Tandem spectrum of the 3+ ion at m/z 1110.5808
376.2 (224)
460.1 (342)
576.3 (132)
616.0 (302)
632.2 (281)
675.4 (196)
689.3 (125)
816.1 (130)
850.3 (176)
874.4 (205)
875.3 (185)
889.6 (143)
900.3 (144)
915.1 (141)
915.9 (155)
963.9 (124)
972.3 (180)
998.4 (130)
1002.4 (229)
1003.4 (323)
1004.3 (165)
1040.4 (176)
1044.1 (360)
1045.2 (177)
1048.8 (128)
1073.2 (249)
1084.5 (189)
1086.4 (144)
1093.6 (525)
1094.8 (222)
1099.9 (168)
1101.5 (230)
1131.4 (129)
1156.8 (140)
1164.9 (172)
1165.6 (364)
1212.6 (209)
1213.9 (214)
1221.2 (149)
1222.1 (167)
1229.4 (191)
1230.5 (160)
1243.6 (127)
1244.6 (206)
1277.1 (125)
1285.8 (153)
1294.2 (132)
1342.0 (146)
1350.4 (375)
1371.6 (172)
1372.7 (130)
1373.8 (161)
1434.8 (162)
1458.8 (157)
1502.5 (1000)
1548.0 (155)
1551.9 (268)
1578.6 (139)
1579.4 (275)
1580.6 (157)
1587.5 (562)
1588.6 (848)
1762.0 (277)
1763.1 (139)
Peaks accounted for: b4 at 632.2, y14++ at 816.1, b14++ at 850.3, b6 at 874.4, y8 at 889.6, y24+++ at 900.3, b15++ at 915.1, y26+++ at 972.3, y9 or b7 at 1002.4, b17++ at 1044.1, b8 at 1073.2, y21++ or b19++ at 1164.9, b20++ at 1221.2, b9 at 1229.4, b9 M+1 at 1230.5, y11 at 1243.6, b22++ at 1342.0, b27++ at 1578.6
Possible sequences: {"[TMT6plex]-VSSELEQARPQTSGEEELQLQLALAMSR": "highly likely, 90%"}
Molecular formula: C137[13C]4H238N39[15N]O50S
Share of listed intensity explained: 23%
Cleavages seen: 11 of 27
Source protein: Epsin-2 (EPN2, O95208)
Position in protein: 261-288
Taxon: Homo sapiens
Measured neutral mass: 3328.721 Da

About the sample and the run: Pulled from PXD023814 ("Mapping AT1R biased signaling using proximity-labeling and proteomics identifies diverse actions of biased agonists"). Origin (species): Homo sapiens. Sample conditions: material: cells (streptavidin-enriched proximity-labeled proteins); genotype: doxycycline-inducible AT1R-APEX overexpression; extract: biotin-streptavidin enrichment; method: TMT multiplexed labeling, Orbitrap. Enzyme used for proteolysis: trypsin. Fragmentation type: CID. Expect fragment mass errors of up to 0.5 m/z.